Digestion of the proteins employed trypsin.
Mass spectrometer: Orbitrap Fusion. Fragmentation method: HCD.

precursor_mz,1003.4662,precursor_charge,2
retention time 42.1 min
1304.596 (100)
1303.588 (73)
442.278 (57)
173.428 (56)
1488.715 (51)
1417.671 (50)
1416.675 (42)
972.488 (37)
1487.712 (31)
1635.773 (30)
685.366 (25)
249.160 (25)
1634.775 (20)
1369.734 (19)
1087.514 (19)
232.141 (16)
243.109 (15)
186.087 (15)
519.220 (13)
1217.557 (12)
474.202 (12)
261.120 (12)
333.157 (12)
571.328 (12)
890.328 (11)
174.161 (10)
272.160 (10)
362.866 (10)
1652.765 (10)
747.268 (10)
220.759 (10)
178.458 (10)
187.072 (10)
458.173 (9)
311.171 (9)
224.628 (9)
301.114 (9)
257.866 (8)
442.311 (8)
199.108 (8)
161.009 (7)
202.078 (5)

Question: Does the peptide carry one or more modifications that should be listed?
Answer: Nope.

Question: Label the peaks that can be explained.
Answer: y2 at 232.141, y4 at 442.278, y6 at 685.366, y8 at 972.488, y9 at 1087.514, y11 at 1303.588, y12 at 1416.675, y13 at 1487.712, y14 at 1634.775, b2 at 187.072, b5 at 519.220, int. AIS at 272.160, int. DGQ at 301.114, int. GQF at 333.157, y11 isotope at 1304.596, y12 isotope at 1417.671, y13 isotope at 1488.715, y14 isotope at 1635.773

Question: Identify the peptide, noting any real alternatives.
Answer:
  ADGQFAISEDTWNEPLGR - near certain

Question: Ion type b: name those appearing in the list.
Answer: b2 and b5.

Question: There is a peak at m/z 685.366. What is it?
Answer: What appears at m/z 685.366 is y6, namely the last 6 residues (NEPLGR), charge 1+.

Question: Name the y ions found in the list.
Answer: y2, y4, y6, y8, y9, y11, y12, y13 and y14.